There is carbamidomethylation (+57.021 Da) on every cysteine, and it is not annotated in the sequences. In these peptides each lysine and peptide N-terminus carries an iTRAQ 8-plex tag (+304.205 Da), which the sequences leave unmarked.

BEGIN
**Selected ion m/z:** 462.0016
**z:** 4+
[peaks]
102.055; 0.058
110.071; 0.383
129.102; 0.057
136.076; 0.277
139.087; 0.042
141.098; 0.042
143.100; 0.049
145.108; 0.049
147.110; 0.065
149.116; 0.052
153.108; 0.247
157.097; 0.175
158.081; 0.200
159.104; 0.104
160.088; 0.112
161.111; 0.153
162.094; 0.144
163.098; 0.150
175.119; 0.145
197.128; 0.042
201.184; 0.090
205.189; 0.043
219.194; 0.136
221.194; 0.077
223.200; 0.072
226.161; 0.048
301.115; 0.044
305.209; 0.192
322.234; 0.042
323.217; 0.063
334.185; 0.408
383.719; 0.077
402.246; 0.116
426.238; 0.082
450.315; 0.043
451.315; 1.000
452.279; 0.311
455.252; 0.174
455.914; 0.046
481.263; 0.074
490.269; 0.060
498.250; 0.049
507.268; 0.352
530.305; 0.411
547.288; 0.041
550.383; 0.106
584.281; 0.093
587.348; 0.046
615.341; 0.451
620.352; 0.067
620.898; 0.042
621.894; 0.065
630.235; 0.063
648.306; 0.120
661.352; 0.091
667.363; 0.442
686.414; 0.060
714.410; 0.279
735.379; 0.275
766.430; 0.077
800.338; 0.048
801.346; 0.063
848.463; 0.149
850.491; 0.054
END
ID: SDLDLM[+15.9949]GNEVK [firm]
Modified residues: oxidation on M6
Molecular formula: C64[13C]14H133N19[15N]2O27S
Share of listed intensity explained: 27%
From protein: Mg-protoporphyrin IX chelatase (chlI, A0A6B9XTZ5)
Position in protein: 78-88
Peak assignments: 451.32 y1, 507.27 b2, 735.38 b4, 305.21 tag ion, 848.46 b5, 550.38 y2, 661.35 y9-NH3^2, 620.35 b3, 102.06 immonium E, 850.49 y5, 226.16 y1^2, 301.12 int. GNE, 547.29 y7-NH3^2

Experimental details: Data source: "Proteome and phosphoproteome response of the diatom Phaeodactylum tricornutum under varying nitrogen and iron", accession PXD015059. Organism of origin: Phaeodactylum tricornutum. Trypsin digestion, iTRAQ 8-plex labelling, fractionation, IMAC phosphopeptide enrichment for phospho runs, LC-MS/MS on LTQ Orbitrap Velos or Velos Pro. Proteolysis was carried out with trypsin. Note that the instrument was LTQ Orbitrap Velos.